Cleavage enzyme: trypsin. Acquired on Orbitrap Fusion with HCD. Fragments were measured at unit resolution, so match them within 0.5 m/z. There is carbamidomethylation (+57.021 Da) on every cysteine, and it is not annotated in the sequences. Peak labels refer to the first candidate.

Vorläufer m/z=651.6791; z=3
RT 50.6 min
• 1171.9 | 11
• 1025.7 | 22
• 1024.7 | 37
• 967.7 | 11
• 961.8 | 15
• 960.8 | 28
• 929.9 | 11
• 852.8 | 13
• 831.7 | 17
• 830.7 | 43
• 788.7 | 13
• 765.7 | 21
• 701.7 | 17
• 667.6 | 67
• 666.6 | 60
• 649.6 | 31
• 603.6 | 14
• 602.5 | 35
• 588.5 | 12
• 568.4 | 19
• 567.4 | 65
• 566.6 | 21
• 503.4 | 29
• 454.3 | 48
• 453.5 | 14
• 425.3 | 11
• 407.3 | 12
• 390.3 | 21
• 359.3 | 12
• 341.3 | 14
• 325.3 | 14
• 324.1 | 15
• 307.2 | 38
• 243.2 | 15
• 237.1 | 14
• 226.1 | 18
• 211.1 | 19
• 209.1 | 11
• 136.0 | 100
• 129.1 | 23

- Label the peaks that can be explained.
  136.0 Imm-Y, 667.6 b6, 567.4 y4, 666.6 y5, 454.3 y3, 830.7 b7, 307.2 y2, 1024.7 y9, 649.6 b6-H2O, 1025.7 y9 isotope, 765.7 y6, 566.6 b5, 568.4 y4 isotope, 831.7 b7 isotope, 243.2 b2, 453.5 b4, 852.8 y7, 967.7 y8, 929.9 b8

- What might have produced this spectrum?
  1. NKPLITYVGDSVVLM[+15.9949]CK	near certain

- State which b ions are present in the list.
  b2, b4, b5, b6, b7 and b8.

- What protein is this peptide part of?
  Embigin (EMB, A0A4X1SQP9), residues 166 to 182; it is shared, with other genes numbering 1.

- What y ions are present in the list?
  y2, y3, y4, y5, y6, y7, y8 and y9.